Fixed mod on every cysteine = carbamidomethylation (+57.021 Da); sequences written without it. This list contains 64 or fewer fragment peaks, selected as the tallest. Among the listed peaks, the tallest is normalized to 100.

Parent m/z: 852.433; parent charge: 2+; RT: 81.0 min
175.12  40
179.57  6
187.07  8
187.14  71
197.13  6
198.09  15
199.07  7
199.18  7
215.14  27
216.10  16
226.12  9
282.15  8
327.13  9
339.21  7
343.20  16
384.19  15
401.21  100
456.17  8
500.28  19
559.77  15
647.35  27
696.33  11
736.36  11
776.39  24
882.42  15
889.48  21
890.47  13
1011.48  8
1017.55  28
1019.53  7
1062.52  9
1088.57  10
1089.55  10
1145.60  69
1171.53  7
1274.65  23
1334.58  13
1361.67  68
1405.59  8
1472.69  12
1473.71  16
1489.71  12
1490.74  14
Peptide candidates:
  TLQSEGAQLEFVPER [0.99]
Modified residues: none | Elemental formula: C74H118N20O26 | Calculated mass: 1702.8526 Da | Intensity explained: 77% | Cleavages seen: 12 of 14 | Protein match: DNA-directed RNA polymerase subunit beta (rpoB, Q1LI20) | Residues: 234-248 | Taxon: Cupriavidus metallidurans | Peptide ends: one end was not made by the enzyme | Order not fixed by the main ion series: T1-L2, P13-E14
Fragment annotation:
401.21	y3
187.14	a2
1145.60	y10
1361.67	y12
175.12	y1
1017.55	y8
647.35	y5
215.14	b2
776.39	y6
1274.65	y11
889.48	y7
500.28	y4
216.10	internal-QS
343.20	b3
1473.71	y13-NH3 iso1
198.09	internal-QS-H2O
384.19	y3-NH3
1472.69	y13-NH3
1489.71	y13
736.36	y13-H2O++
1088.57	y9
187.07	internal-EG
197.13	b2-H2O

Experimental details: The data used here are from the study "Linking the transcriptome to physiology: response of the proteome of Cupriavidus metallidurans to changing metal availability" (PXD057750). Source organism: Cupriavidus metallidurans CH34. Experimental condition: medium: Tris-buffered mineral salt medium with sodium gluconate. Cleavage enzyme: trypsin. Data were collected with HCD fragmentation on Orbitrap Exploris 480.